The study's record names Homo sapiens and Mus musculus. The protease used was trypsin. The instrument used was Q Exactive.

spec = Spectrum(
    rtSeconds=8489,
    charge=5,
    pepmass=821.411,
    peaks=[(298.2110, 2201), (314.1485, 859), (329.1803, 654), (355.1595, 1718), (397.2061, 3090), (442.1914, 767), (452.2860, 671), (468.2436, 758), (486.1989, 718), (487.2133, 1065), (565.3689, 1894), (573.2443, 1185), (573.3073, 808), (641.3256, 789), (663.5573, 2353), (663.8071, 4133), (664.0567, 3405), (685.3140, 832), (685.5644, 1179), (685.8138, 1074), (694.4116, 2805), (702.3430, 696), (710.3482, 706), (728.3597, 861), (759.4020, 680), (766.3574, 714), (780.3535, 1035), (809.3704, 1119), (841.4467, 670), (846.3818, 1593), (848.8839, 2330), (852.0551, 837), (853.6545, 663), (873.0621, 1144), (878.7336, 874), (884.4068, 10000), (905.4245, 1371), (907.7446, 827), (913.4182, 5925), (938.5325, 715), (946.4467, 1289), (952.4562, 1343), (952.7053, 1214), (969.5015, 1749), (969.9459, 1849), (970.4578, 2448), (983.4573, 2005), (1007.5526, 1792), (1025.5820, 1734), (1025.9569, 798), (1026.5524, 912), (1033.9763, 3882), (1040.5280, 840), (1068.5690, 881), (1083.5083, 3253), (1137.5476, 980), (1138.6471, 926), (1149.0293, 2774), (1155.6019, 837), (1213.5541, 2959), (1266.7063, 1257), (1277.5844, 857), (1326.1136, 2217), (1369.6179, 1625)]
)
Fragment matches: 487.2133: y7++ | 780.3535: y12++ | 848.8839: y13++ | 905.4245: y14++ | 969.9459: y15++ | 1033.9763: y16++ | 1083.5083: y17++ | 1149.0293: y18++ | 766.3574: y18+++ | 1213.5541: y19++ | 809.3704: y19+++ | 1277.5844: y20++ | 852.0551: y20+++ | 1326.1136: y21++ | 884.4068: y21+++ | 1369.6179: y22++ | 913.4182: y22+++ | 946.4467: y23+++ | 298.2110: b3 | 452.2860: b5 | 565.3689: b6 | 694.4116: b7 | 938.5325: b9 | 1138.6471: b11 | 1266.7063: b12 | 1007.5526: b10-H2O | 329.1803: internal-SLQ | 355.1595: internal-PQE | 397.2061: internal-PGIE | 442.1914: internal-SPQE | 486.1989: internal-PQEM | 641.3256: internal-PGIEPF
Candidate peptides: {"ILAPGIEPFSLQVSPQEMVQEIHQVLMDREDTC[Carbamidomethyl]HR": "99%"}
PTMs: carbamidomethylation on C33
Molecular formula: C177H284N50O56S3
Matched intensity: 61%
Cleavages seen: 19 of 34
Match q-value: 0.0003
Measured neutral mass: 4102.019 Da
Order taken from the database: I1-A3, P4-G5, P8-F9, S10-L11, Q24-D28, R29-R35